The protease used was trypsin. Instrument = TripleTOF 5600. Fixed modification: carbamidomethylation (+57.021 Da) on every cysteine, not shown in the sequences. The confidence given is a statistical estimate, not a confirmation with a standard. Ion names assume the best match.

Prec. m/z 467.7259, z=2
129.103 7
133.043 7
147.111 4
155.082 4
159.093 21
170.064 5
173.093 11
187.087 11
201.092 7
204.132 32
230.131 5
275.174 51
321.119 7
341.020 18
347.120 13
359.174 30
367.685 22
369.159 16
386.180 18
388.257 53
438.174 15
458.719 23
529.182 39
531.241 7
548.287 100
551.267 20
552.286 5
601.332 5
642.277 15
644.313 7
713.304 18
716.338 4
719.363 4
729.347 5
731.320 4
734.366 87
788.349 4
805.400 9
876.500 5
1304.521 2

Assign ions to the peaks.
y1-H2O 129.103 | immonium C(cam) 133.043 | y1 147.111 | immonium W 159.093 | a2 173.093 | y2 204.132 | y3 275.174 | WC internal 347.120 | a3 359.174 | y6++ 367.685 | b3-H2O 369.159 | y4 388.257 | parent-H2O++ 458.719 | b4-H2O 529.182 | AWCL internal 531.241 | y5 548.287 | b5-H2O 642.277 | b6-H2O 713.304 | b6 731.320 | y6 734.366 | b7 788.349 | y7 805.400

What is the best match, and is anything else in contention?
EAWCLAGK
Certainty: very high, 99%